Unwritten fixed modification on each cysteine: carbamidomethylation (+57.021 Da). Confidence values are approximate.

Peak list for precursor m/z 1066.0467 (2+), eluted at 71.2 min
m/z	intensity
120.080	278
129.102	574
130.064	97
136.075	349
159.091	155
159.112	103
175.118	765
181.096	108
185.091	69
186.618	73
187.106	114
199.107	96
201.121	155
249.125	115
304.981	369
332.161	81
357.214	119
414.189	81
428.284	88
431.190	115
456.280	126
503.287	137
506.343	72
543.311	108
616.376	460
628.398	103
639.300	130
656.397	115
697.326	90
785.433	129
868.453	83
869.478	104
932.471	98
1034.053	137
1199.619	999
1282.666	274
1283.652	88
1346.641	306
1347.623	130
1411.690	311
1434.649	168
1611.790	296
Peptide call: KLDVSIEM(+15.99)PEELDISQLR
Match confidence: secure, 99%
Other contenders: none close
Modified residues: oxidation on M8; Chemical formula: C91H155N23O33S; Calculated monoisotopic mass: 2130.0878 Da; Precursor mass error: -4.2 ppm; Share of listed intensity explained: 52%; Backbone bonds with an ion: 9 of 17; Order taken from the database: K1-D3, P9-D13, S15-L17
Matched peaks: 159.112 = int. VS-CO; 175.118 = y(1); 187.106 = int. VS; 201.121 = int. SI; 357.214 = b(3); 428.284 = a(4); 456.280 = b(4); 503.287 = y(4); 543.311 = b(5); 616.376 = y(5); 628.398 = a(6); 656.397 = b(6); 785.433 = b(7); 932.471 = b(8); 1034.053 = precursor-CH4SO++; 1199.619 = y(10); 1346.641 = y(11); 1611.790 = b(14)-NH3

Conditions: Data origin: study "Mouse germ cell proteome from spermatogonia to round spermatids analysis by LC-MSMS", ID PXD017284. Organism: Mus musculus. Cleavage enzyme: trypsin. Peptides were fragmented with HCD and the spectra were recorded on Q Exactive HF.